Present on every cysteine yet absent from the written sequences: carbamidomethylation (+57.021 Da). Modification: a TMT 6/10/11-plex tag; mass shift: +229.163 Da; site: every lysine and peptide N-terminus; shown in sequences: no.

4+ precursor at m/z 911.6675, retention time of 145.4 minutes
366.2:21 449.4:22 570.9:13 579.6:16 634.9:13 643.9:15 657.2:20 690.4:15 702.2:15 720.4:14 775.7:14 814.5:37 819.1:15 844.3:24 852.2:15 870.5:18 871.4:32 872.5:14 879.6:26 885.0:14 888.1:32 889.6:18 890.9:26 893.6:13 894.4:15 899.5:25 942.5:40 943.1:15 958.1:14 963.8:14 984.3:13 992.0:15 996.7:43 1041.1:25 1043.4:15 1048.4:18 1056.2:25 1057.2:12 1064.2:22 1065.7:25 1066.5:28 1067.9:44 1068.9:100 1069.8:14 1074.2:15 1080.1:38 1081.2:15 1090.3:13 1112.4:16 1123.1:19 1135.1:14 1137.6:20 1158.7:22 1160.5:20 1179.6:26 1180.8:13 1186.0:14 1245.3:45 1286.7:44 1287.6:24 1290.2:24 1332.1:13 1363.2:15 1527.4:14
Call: PEETQTQDQPMEEEEVETFAFQAEIAQLM(ox)
Conf.: 0.85
Other contenders: none in contention
Mods: oxidation on M29 | Chemical formula: C153[13C]4H240N35[15N]O59S2 | Calculated mass: 3642.6432 Da | Matched intensity: 24% | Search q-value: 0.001 | Precursor neutral mass: 3642.641 Da | Cleavage: one end was not made by the enzyme
Ions assigned:
366.2 21 unknown
449.4 22 unknown
570.9 13 unknown
579.6 16 unknown
634.9 13 unknown
643.9 15 unknown
657.2 20 unknown
690.4 15 unknown
702.2 15 unknown
720.4 14 y6
775.7 14 unknown
814.5 37 b5
819.1 15 unknown
844.3 24 unknown
852.2 15 unknown
870.5 18 unknown
871.4 32 unknown
872.5 14 unknown
879.6 26 unknown
885.0 14 unknown
888.1 32 unknown
889.6 18 unknown
890.9 26 unknown
893.6 13 unknown
894.4 15 unknown
899.5 25 unknown
942.5 40 b14-H2O(2+)
943.1 15 unknown
958.1 14 unknown
963.8 14 unknown
984.3 13 unknown
992.0 15 unknown
996.7 43 unknown
1041.1 25 unknown
1043.4 15 b7
1048.4 18 unknown
1056.2 25 unknown
1057.2 12 unknown
1064.2 22 unknown
1065.7 25 b16(2+)
1066.5 28 y9
1067.9 44 unknown
1068.9 100 unknown
1069.8 14 unknown
1074.2 15 unknown
1080.1 38 unknown
1081.2 15 unknown
1090.3 13 unknown
1112.4 16 unknown
1123.1 19 unknown
1135.1 14 unknown
1137.6 20 y10
1158.7 22 b8
1160.5 20 unknown
1179.6 26 unknown
1180.8 13 unknown
1186.0 14 unknown
1245.3 45 b19-H2O(2+)
1286.7 44 b9
1287.6 24 b9 M+1
1290.2 24 unknown
1332.1 13 unknown
1363.2 15 b21(2+)
1527.4 14 b24(2+)

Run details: Material from Homo sapiens was analysed. Sample details: fraction: 5. Digested with trypsin. Tandem mass spectra were obtained on Orbitrap Fusion Lumos by means of CID fragmentation. Expect fragment mass errors of up to 0.5 m/z.